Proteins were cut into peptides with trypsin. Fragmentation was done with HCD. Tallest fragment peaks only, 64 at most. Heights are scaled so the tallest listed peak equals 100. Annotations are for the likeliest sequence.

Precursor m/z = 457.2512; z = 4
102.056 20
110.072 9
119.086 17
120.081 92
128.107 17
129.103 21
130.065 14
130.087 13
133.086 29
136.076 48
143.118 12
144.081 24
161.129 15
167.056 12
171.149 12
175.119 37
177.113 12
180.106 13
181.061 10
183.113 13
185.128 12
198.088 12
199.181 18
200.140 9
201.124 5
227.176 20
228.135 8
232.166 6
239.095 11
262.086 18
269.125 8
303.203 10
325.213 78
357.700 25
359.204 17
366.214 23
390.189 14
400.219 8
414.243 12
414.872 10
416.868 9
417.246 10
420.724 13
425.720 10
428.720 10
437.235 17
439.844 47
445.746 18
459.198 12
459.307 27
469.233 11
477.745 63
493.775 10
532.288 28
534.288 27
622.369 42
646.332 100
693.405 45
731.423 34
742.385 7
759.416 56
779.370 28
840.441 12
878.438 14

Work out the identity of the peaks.
imm. F = 120.081, imm. Y = 136.076, b2-NH3^2 = 144.081, y1 = 175.119, int. LL-CO = 199.181, int. NL-CO = 200.140, int. LL = 227.176, int. NL = 228.135, int. NM[Oxidation] = 262.086, y7^2 = 420.724, y8-CH4SO^2 = 445.746, y4 = 459.307, y8-NH3^2 = 469.233, y8^2 = 477.745, b8^2 = 493.775, b4 = 532.288, y9^2 = 534.288, y5 = 622.369, b5 = 646.332, y6 = 693.405, a6 = 731.423, b6-NH3 = 742.385, b6 = 759.416, y7 = 840.441

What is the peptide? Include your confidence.
FRLDNLLNM[Oxidation]AYGVKR - 0.99

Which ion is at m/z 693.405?
The ion y6 gives the peak at m/z 693.405; it corresponds to the last 6 residues (AYGVKR), charge 1+.

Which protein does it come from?
ELAV-like protein 4 (ELAVL4, P26378), residues 249 to 263; number of other genes with the same peptide: 1.

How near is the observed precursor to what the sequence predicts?
The calculated value is m/z 457.2490, and the resulting error is +4.8 ppm.

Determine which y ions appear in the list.
y1, y4, y5, y6, y7, y8 and y9.